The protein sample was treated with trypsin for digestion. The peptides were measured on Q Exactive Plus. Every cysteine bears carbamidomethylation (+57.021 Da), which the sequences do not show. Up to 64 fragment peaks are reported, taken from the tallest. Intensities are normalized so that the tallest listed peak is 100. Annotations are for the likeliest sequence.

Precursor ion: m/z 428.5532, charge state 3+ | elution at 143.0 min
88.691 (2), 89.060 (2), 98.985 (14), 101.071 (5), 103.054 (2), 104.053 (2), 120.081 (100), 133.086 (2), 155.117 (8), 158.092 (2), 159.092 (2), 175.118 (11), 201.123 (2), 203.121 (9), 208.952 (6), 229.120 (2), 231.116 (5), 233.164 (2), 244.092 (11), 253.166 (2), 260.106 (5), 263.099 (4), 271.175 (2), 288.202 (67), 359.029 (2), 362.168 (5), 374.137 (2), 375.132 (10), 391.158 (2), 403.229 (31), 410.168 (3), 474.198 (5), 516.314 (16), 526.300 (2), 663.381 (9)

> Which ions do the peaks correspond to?
101.071 imm Q
104.053 imm M
120.081 imm F
158.092 y1-NH3
175.118 y1
201.123 int. ID-CO
203.121 a2
229.120 int. ID
231.116 b2
244.092 int. QD
260.106 int. MQ
271.175 y2-NH3
288.202 y2
375.132 int. MQD
391.158 int. QDF
403.229 y3
410.168 int. DFF
474.198 b4
516.314 y4
663.381 y5

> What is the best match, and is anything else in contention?
* VMQDFFIDLR	0.99

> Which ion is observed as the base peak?
The signal at m/z 120.081 is annotated imm F: the immonium ion of phenylalanine.

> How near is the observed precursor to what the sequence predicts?
The calculated m/z equals 428.5533; accordingly, the error equals -0.2 ppm.

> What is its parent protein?
Complement C3 (C3, Q2UVX4, Bos taurus), residues 824 to 833.